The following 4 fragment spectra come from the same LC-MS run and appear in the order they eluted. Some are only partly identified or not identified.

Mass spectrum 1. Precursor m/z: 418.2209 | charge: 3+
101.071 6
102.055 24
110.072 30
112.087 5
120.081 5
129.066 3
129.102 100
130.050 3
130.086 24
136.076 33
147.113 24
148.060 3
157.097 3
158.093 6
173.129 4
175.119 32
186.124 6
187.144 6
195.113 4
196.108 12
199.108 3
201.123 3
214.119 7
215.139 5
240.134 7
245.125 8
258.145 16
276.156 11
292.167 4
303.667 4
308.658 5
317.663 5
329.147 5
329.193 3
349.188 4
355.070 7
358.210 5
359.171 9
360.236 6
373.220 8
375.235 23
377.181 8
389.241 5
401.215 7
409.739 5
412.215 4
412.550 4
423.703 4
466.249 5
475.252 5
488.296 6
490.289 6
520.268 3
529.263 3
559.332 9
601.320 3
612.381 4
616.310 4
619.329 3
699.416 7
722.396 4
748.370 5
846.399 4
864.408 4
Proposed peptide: [+27.9949]-GKYKEETIEK
Reliability: 90%
Modifications: formylation on the N-terminus | Theoretical neutral mass: 1251.6347 Da | Share of listed intensity explained: 57% | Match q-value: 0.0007
Fragment ions: imm E = 102.055; y1-H2O = 129.102; y1-NH3 = 130.086; imm Y = 136.076; y1 = 147.113; a2 = 186.124; b2-H2O = 196.108; b2 = 214.119; y2-H2O = 258.145; y2 = 276.156; b5-H2O²⁺ = 308.658; b5²⁺ = 317.663; a3 = 349.188; b3-H2O = 359.171; b3 = 377.181; y3 = 389.241; precursor-H2O³⁺ = 412.215; precursor-H2O³⁺ 13C = 412.550; b7-H2O²⁺ = 423.703; y4 = 490.289; y8²⁺ = 520.268; y5-H2O = 601.320; b5-H2O = 616.310; y5 = 619.329; y6 = 748.370; b7-H2O = 846.399; b7 = 864.408

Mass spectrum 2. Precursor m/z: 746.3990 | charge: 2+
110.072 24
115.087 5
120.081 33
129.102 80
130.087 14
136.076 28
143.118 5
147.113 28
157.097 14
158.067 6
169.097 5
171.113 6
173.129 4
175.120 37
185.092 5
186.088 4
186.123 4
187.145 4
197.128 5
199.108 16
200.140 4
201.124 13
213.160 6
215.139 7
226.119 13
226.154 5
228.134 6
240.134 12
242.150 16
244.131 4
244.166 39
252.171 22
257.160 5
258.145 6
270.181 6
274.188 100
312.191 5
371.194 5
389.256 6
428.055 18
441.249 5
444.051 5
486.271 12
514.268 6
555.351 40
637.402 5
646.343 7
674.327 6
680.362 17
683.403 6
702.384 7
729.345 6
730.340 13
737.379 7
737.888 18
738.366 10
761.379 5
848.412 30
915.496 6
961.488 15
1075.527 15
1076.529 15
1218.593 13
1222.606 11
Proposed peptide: [+27.9949]-KLFNLSKEDDVR
Reliability: 35%
Other possibilities: K[+27.9949]LFNLSKEDDVR (5%)
Fragment ions, taking the likeliest candidate: imm F = 120.081; a1 = 129.102; b1 = 157.097; int LS-CO = 173.129; y1 = 175.120; int NL-CO = 200.140; int LS = 201.124; int NL = 228.134; int KE-H2O = 240.134; b2-H2O = 252.171; y2-NH3 = 257.160; int KE = 258.145; b2 = 270.181; y2 = 274.188; a3 = 389.256; b4-NH3 = 514.268; precursor-H2O²⁺ = 737.379; precursor-NH3²⁺ = 737.888; y6 = 761.379; y7 = 848.412; y8 = 961.488; y9 = 1075.527; y9 13C = 1076.529; b10 = 1218.593; y10 = 1222.606

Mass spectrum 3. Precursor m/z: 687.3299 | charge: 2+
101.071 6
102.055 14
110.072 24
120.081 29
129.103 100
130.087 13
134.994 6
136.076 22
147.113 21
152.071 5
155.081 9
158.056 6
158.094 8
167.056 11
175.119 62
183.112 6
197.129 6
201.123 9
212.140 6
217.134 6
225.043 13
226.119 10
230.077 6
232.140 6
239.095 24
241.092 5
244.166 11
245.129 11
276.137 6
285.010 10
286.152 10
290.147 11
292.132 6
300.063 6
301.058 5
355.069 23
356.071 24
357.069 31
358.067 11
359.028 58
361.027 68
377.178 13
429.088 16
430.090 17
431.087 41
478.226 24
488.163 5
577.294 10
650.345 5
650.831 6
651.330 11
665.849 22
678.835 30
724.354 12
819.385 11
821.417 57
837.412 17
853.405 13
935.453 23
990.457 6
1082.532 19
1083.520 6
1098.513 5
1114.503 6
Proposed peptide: unknown

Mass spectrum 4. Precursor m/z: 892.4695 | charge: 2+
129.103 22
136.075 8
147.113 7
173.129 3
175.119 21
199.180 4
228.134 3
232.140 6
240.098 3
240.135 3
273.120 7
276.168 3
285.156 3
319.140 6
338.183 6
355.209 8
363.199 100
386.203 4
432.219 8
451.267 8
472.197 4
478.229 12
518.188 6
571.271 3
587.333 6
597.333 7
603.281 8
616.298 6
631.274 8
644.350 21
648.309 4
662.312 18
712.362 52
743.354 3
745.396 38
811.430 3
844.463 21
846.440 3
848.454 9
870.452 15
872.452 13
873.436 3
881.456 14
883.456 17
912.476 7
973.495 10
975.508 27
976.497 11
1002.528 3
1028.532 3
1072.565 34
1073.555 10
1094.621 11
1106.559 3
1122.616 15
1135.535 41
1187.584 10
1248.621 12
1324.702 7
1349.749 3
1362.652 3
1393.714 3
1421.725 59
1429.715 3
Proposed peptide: [+27.9949]-IGRIEDVTPIPSDSTR
Reliability: 85%
Modifications: formylation on the N-terminus | Theoretical neutral mass: 1782.9112 Da | Share of listed intensity explained: 52% | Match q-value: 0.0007
Fragment ions: y1 = 175.119; y2 = 276.168; b3-NH3 = 338.183; b3 = 355.209; y3 = 363.199; b4-NH3 = 451.267; y4 = 478.229; b5 = 597.333; y6 = 662.312; b6 = 712.362; b7 = 811.430; y8 = 872.452; precursor-H2O²⁺ = 883.456; b8 = 912.476; y9 = 973.495; y10 = 1072.565; a10 = 1094.621; b10 = 1122.616; y11 = 1187.584; b13 = 1421.725; y13 = 1429.715

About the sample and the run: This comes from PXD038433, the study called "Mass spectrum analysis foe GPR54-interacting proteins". Organism: Mus musculus. Proteolysis: trypsin. The spectra come from Q Exactive, and fragmentation was by HCD.